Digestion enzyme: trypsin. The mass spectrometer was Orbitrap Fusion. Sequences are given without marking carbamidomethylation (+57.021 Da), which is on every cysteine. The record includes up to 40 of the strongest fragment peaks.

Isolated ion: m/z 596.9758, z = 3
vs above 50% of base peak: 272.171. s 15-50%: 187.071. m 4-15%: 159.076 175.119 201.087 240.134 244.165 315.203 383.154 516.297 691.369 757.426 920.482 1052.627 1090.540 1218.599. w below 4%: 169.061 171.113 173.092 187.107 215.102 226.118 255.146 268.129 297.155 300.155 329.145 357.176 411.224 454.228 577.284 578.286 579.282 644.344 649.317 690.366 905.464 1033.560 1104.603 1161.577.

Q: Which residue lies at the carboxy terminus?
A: Residue: arginine (R).

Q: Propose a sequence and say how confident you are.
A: DALGAGAEALYLEKDPR
Confidence: secure, 99%

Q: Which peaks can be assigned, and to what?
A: 159.076 = a2+ | 169.061 = b2-H2O+ | 171.113 = internal LG | 173.092 = internal AE-CO | 175.119 = y1+ | 187.071 = b2+ | 201.087 = internal AE | 255.146 = y2-NH3+ | 272.171 = y2+ | 300.155 = b3+ | 329.145 = internal AGAE | 357.176 = b4+ | 757.426 = y6+ | 920.482 = y7+ | 1033.560 = y8+ | 1104.603 = y9+

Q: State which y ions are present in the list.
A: y1, y2, y6, y7, y8 and y9.

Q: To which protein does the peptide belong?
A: Pyruvate, phosphate dikinase (ppdK, Q5LTQ4, Ruegeria pomeroyi), residues 245 to 261.

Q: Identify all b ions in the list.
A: b2, b3 and b4.